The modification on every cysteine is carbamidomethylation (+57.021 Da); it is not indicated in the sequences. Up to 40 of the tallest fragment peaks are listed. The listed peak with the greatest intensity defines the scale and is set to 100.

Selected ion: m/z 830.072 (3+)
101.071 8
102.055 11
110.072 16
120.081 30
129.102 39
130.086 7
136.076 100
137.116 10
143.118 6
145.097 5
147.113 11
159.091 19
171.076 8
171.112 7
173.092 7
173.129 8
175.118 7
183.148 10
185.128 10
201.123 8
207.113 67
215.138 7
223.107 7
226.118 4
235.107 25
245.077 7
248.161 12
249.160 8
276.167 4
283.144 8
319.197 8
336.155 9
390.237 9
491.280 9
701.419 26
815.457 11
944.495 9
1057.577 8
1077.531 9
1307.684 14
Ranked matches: {"AYTSEDEAWKSYLENPLTAATK": "confident"}
Modified residues: none
Matched intensity: 72%
Organism: Homo sapiens
Matched peaks:
101.071 8 ?
102.055 11 immonium E
110.072 16 ?
120.081 30 ?
129.102 39 y1-H2O
130.086 7 y1-NH3
136.076 100 immonium Y
137.116 10 ?
143.118 6 ?
145.097 5 internal TA-CO
147.113 11 y1
159.091 19 immonium W
171.076 8 ?
171.112 7 ?
173.092 7 internal TA
173.129 8 ?
175.118 7 ?
183.148 10 ?
185.128 10 ?
201.123 8 ?
207.113 67 a2
215.138 7 internal LT
223.107 7 ?
226.118 4 ?
235.107 25 b2
245.077 7 internal ED
248.161 12 y2
249.160 8 ?
276.167 4 ?
283.144 8 ?
319.197 8 y3
336.155 9 b3
390.237 9 y4
491.280 9 y5
701.419 26 y7
815.457 11 y8
944.495 9 y9
1057.577 8 y10
1077.531 9 ?
1307.684 14 y12

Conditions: Organism: Homo sapiens. Conditions of this sample: material: breast tumour tissue (FFPE) spiked with super-SILAC mix. Protease used: trypsin. Fragmentation technique: HCD.